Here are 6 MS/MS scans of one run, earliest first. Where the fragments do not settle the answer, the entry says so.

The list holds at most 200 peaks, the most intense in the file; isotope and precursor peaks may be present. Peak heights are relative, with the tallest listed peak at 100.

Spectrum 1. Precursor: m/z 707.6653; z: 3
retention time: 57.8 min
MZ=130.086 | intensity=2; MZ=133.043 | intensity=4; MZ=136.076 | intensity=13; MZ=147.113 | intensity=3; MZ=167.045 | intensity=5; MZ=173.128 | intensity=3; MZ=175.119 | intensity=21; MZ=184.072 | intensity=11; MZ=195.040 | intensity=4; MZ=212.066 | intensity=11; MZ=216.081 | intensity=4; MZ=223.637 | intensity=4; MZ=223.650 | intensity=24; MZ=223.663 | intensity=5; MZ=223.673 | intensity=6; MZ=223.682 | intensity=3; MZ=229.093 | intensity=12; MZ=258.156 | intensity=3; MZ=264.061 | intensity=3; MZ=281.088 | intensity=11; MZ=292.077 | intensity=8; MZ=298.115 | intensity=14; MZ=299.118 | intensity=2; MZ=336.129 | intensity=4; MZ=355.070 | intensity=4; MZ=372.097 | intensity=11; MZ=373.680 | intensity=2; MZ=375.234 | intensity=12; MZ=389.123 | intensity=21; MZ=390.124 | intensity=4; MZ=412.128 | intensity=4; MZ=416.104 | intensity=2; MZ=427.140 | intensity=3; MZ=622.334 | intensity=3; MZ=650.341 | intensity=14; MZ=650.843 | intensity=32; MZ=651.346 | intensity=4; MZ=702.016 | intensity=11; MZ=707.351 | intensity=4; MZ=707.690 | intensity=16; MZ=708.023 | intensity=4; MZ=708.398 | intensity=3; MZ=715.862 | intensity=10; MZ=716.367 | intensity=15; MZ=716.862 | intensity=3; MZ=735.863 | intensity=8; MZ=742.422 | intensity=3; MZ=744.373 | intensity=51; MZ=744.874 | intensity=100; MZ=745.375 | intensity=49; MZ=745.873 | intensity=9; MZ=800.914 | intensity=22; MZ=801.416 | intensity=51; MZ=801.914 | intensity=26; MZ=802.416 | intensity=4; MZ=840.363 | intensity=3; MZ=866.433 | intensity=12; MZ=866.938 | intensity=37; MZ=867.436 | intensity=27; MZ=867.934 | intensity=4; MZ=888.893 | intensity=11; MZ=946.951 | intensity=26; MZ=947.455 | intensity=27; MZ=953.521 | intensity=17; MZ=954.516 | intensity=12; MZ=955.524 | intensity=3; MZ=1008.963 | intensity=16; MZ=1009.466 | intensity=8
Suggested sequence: NNC[Carbamidomethyl]MLGMGSGQPNRVESLR selected as M+1, probability 0.90
Share of listed intensity explained: 67% | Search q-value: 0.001 | Stretches of unproven order: G8-E16, S17-L18
Labelled peaks:
  175.12 y1
  375.23 y3
  650.34 y12++
  715.86 y13++
  744.37 y14++
  800.91 y15++
  866.43 y16++
  229.09 b2
  389.12 b3
  742.42 y6-NH3
  953.52 y8-NH3
  735.86 y14-NH3++
  212.07 b2-NH3
  372.10 b3-NH3
  133.04 C(cam) immonium
  390.12 b3 isotope
  650.84 y12++ isotope
  651.35 y12++ 2nd isotope
  716.37 y13++ isotope
  744.87 y14++ isotope
  745.38 y14++ 2nd isotope
  745.87 y14++ 3rd isotope
  801.42 y15++ isotope
  801.91 y15++ 2nd isotope
  802.42 y15++ 3rd isotope
  866.94 y16++ isotope
  867.44 y16++ 2nd isotope
  867.93 y16++ 3rd isotope

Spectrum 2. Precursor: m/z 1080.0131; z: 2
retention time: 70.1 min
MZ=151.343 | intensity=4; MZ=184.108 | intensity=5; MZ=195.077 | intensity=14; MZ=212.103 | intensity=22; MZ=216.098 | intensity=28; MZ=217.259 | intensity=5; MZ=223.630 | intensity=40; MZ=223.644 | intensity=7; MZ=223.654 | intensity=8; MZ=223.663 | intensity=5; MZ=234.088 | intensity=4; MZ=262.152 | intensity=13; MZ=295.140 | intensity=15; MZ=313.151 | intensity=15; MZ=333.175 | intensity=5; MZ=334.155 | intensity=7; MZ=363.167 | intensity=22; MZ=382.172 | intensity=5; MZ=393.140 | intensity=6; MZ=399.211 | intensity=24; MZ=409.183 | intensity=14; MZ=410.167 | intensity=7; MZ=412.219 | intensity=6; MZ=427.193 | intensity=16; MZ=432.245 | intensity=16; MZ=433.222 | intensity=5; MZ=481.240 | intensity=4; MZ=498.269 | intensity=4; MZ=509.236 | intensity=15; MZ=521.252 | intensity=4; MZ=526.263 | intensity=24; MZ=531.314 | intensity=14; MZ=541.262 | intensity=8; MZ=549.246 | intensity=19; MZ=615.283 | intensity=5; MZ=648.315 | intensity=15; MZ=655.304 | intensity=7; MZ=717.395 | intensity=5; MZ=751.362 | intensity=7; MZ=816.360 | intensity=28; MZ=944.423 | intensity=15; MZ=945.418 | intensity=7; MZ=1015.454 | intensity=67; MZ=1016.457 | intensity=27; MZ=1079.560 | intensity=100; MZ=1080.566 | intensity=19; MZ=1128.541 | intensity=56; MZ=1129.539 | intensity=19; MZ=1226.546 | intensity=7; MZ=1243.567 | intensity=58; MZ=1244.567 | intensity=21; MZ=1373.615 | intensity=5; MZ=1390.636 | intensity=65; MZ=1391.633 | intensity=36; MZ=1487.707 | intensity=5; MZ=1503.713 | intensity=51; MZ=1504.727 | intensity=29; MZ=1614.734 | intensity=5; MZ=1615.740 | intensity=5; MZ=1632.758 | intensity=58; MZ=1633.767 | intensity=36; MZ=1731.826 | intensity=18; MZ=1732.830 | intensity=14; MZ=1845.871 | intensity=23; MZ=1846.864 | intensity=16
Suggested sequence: NPTNVELFDIAQSNSEHSR selected as M+1, probability 0.99
Share of listed intensity explained: 73% | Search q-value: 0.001 | Stretches of unproven order: N1-P2, S13-N14, S15-E16, S18-R19
Labelled peaks:
  262.15 y2
  399.21 y3
  615.28 y5
  816.36 y7
  944.42 y8
  1015.45 y9
  1128.54 y10
  1243.57 y11
  1390.64 y12
  1503.71 y13
  1632.76 y14
  1731.83 y15
  1845.87 y16
  212.10 b2
  313.15 b3
  427.19 b4
  526.26 b5
  655.30 b6
  1226.55 y11-NH3
  1373.62 y12-NH3
  195.08 b2-NH3
  295.14 b3-H2O
  409.18 b4-H2O
  410.17 b4-NH3
  509.24 b5-NH3
  751.36 b7-NH3
  184.11 a2
  498.27 a5
  216.10 int(TN)
  412.22 int(PTNV)
  541.26 int(PTNVE)
  945.42 y8 isotope
  1016.46 y9 isotope
  1129.54 y10 isotope
  1244.57 y11 isotope
  1391.63 y12 isotope
  1504.73 y13 isotope
  1633.77 y14 isotope
  1732.83 y15 isotope
  1846.86 y16 isotope

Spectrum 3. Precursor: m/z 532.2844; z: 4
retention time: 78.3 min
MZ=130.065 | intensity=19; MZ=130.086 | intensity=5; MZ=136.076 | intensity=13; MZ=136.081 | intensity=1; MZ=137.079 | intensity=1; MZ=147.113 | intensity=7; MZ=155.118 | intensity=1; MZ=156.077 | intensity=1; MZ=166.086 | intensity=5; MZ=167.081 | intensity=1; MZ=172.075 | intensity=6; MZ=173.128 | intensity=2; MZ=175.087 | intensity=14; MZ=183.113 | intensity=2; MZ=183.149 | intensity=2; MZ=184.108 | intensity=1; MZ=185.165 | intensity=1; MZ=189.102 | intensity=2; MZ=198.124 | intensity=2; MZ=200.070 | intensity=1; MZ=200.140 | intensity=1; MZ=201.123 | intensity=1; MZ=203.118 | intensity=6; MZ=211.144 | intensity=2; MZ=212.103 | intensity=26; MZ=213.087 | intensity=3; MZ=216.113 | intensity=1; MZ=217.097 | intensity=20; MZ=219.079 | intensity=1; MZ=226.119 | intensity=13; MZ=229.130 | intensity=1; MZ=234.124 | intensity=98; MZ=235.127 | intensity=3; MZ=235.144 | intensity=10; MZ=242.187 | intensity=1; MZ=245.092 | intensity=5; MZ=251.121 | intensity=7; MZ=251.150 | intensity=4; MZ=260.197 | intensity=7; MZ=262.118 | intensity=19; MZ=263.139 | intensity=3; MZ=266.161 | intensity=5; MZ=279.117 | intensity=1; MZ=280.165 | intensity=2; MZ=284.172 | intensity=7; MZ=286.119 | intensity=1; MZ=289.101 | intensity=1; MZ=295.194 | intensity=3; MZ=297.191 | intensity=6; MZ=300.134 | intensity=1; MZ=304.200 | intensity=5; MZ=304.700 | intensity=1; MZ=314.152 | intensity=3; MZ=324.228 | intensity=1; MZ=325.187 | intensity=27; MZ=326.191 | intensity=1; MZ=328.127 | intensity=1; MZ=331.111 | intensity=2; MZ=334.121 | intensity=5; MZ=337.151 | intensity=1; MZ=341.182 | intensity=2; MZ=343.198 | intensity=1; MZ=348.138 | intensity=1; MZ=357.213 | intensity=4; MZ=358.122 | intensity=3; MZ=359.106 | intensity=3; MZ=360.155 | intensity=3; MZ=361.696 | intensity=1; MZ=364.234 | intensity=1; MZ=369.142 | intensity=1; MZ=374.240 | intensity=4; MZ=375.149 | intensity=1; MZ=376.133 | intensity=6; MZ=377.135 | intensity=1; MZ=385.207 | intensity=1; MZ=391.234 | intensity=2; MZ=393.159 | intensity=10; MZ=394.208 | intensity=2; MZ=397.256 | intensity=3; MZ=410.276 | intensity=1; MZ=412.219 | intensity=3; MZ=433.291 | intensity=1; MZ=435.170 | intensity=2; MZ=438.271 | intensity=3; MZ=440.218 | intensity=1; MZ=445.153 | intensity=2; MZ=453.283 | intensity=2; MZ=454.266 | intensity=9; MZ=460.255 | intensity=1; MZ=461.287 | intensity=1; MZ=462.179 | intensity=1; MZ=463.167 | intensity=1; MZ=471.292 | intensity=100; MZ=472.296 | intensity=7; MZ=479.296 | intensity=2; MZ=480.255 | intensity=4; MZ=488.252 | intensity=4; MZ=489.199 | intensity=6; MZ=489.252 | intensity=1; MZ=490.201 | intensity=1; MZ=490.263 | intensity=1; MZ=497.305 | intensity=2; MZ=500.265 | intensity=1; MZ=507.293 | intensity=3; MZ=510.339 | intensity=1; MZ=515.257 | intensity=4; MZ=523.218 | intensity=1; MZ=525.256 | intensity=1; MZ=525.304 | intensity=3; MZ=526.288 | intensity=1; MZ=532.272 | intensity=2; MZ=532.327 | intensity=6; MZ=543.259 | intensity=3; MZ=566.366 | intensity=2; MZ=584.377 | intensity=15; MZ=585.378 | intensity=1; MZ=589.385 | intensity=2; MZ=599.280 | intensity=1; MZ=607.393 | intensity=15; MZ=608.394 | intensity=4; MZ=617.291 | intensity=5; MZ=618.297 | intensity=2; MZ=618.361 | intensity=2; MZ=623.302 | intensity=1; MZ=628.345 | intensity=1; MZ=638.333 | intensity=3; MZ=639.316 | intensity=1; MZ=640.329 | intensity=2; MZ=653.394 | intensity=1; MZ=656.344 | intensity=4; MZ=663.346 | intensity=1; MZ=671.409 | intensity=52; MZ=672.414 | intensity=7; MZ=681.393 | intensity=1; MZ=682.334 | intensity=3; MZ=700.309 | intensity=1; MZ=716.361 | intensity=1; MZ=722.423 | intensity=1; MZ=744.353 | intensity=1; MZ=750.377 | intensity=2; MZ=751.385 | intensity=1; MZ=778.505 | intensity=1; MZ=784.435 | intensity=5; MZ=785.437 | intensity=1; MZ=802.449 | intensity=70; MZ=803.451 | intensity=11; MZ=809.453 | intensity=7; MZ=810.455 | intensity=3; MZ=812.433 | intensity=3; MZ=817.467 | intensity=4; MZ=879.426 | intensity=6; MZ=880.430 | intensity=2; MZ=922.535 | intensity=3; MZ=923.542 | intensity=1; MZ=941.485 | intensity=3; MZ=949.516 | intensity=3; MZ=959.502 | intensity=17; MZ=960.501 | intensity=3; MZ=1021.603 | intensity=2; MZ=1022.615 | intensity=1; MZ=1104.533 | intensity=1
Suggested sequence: YVKPDFEPQ[Deamidated]VISDPLLHK, probability 0.90
Share of listed intensity explained: 12% | Stretches of unproven order: Y1-V2, P4-F6, P8-Q9
Labelled peaks:
  147.11 y1
  284.17 y2
  397.26 y3
  510.34 y4
  607.39 y5
  304.20 y5++
  722.42 y6
  809.45 y7
  922.54 y8
  1021.60 y9
  263.14 b2
  391.23 b3
  750.38 b6
  879.43 b7
  440.22 b7++
  130.09 y1-NH3
  266.16 y2-H2O
  235.14 a2
  136.08 Y immonium
  137.08 Y immonium isotope
  304.70 y5++ isotope
  608.39 y5 isotope
  751.39 b6 isotope
  810.46 y7 isotope
  880.43 b7 isotope
  923.54 y8 isotope
  1022.62 y9 isotope

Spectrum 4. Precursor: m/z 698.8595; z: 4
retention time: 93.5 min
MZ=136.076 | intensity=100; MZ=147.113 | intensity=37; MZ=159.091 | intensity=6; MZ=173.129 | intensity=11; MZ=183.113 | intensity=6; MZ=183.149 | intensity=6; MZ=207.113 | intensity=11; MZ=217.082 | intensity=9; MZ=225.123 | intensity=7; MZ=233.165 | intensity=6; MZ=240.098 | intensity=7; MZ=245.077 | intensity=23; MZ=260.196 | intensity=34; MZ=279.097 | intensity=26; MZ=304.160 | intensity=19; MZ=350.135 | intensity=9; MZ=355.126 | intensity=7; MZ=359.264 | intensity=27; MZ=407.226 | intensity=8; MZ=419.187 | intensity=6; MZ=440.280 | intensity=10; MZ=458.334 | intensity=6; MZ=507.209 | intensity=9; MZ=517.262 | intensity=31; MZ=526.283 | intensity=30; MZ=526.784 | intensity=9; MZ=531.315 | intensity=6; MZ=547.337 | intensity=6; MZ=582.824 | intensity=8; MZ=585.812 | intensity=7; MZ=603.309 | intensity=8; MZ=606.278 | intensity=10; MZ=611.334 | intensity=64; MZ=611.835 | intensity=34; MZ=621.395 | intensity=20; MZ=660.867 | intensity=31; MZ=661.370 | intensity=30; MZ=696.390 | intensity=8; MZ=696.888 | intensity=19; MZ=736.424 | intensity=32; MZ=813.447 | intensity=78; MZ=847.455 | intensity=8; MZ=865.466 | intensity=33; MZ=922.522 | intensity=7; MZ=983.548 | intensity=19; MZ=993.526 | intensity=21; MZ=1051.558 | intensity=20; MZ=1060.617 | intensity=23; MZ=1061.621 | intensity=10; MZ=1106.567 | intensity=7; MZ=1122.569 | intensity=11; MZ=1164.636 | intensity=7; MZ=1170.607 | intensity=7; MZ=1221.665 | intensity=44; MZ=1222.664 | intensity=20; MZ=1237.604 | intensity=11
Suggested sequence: KPAHLFLDELGVAYDEQEDYVVIK selected as M+1, probability 0.99
Share of listed intensity explained: 71% | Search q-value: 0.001 | Stretches of unproven order: K1-L5, F6-D8
Labelled peaks:
  147.11 y1
  260.20 y2
  359.26 y3
  458.33 y4
  621.40 y5
  736.42 y6
  865.47 y7
  993.53 y8
  1122.57 y9
  1237.60 y10
  547.34 b5
  183.11 b5+++
  922.52 b8
  1051.56 b9
  526.28 b9++
  1164.64 b10
  582.82 b10++
  1221.67 b11
  611.33 b11++
  660.87 b12++
  696.39 b13++
  847.46 y7-H2O
  217.08 int(DE-CO)
  245.08 int(DE)
  279.10 int(YD)
  350.14 int(AYD)
  507.21 int(EDYV)
  136.08 Y immonium
  526.78 b9++ isotope
  611.84 b11++ isotope
  661.37 b12++ isotope
  696.89 b13++ isotope
  1222.66 b11 isotope

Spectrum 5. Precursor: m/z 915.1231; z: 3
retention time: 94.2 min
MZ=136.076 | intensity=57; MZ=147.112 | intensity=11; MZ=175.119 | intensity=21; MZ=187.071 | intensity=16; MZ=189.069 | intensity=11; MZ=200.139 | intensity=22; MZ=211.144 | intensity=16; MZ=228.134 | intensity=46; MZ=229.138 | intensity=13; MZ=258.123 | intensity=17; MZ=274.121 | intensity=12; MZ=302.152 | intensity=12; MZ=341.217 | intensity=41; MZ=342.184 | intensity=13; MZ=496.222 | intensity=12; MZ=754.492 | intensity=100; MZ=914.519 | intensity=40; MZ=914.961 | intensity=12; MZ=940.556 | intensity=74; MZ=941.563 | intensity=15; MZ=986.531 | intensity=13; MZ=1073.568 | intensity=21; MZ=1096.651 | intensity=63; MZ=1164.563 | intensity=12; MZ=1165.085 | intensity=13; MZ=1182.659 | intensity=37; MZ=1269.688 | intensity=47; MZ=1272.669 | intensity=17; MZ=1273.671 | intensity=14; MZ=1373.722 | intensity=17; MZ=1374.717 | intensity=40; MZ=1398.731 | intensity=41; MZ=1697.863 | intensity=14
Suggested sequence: MGINPIMMSAGELESGNAGEPAK[Carbamidomethyl]LIR, probability 0.35; or another sequence or form, probability 0.65
Labelled peaks:
  175.12 y1
  754.49 y6
  940.56 y8
  1182.66 y11
  1269.69 y12
  1398.73 y13
  1697.86 y16
  189.07 b2
  302.15 b3
  496.22 b5-NH3
  187.07 int(GE)
  200.14 int(IN-CO)
  211.14 int(PI)
  228.13 int(IN)
  342.18 int(PIM)
  229.14 int(IN) isotope
  941.56 y8 isotope

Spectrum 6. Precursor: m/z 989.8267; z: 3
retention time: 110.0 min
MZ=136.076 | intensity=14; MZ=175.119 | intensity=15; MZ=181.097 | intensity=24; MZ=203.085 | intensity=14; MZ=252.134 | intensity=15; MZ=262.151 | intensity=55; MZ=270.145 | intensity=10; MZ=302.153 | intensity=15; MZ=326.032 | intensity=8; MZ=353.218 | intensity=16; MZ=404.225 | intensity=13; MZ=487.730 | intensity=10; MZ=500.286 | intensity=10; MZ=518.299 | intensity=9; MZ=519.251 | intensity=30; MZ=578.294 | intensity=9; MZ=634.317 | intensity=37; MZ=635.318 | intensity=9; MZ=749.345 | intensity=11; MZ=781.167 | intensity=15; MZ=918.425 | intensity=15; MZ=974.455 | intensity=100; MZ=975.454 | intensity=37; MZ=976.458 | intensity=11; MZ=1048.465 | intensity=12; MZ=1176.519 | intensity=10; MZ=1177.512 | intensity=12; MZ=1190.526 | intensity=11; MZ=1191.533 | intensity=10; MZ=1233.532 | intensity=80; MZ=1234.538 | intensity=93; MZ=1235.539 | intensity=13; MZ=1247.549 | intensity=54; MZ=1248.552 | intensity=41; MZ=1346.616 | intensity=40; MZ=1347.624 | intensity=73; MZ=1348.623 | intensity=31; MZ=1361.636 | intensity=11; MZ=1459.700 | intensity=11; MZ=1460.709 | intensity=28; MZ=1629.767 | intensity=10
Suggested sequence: AMVLQGAEILFYPTAIGSEPQDGSIDSR selected as M+2, probability 0.90
Share of listed intensity explained: 46% | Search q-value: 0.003 | Stretches of unproven order: A1-M2, L4-Y12, P13-I16, S18-E19, P20-Q21, G23-D26
Labelled peaks:
  175.12 y1
  262.15 y2
  634.32 y6
  749.35 y7
  974.46 y9
  487.73 y9++
  1190.53 y11
  1247.55 y12
  1629.77 y16
  203.09 b2
  302.15 b3
  252.13 int(PTA-H2O)
  270.15 int(PTA)
  136.08 Y immonium
  635.32 y6 isotope
  975.45 y9 isotope
  976.46 y9 2nd isotope
  1191.53 y11 isotope
  1248.55 y12 isotope

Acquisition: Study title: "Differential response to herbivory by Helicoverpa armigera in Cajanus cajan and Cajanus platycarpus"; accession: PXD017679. Sample organism: Cajanus cajan. Recorded for this sample: material: leaf. Proteins were cut into peptides with trypsin. Acquisition was done on Q Exactive HF.